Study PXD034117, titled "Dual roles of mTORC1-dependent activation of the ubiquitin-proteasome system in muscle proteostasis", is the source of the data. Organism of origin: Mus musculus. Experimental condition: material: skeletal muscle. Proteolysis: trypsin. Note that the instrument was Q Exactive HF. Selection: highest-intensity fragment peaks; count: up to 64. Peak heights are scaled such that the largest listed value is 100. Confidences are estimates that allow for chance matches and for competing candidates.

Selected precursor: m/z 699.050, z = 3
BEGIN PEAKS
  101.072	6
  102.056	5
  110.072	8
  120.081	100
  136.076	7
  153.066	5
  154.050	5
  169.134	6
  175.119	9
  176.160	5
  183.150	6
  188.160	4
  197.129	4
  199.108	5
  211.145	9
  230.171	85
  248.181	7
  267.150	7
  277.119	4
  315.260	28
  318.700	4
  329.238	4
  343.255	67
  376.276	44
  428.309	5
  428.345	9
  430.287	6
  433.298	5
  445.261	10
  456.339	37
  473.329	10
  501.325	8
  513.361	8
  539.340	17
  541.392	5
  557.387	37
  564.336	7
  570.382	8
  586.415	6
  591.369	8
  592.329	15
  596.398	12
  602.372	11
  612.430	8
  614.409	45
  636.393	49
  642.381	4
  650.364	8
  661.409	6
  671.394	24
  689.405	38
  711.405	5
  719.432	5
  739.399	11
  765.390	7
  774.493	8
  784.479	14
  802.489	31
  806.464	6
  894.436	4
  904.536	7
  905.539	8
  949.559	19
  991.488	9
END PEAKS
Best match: (tmt)-ISATSIFFESM(ox)PYK(tmt)
Posterior probability: 0.99
PTMs: a TMT 6/10/11-plex tag on the N-terminus, oxidation on M11 and a TMT 6/10/11-plex tag on K14; Explained intensity: 61%; Precursor neutral mass: 2094.128 Da
Annotation:
102.056 immonium E
120.081 immonium F
136.076 immonium Y
230.171 tag ion
277.119 internal FE
315.260 a_1
318.700 y_3^2+
343.255 b_1
376.276 y_1
430.287 b_2
473.329 a_3
501.325 b_3
539.340 y_2
602.372 b_4
636.393 y_3
661.409 a_5
671.394 b_5-18
689.405 b_5
719.432 y_4-64
774.493 a_6
784.479 b_6-18
802.489 b_6
806.464 y_5-64
949.559 b_7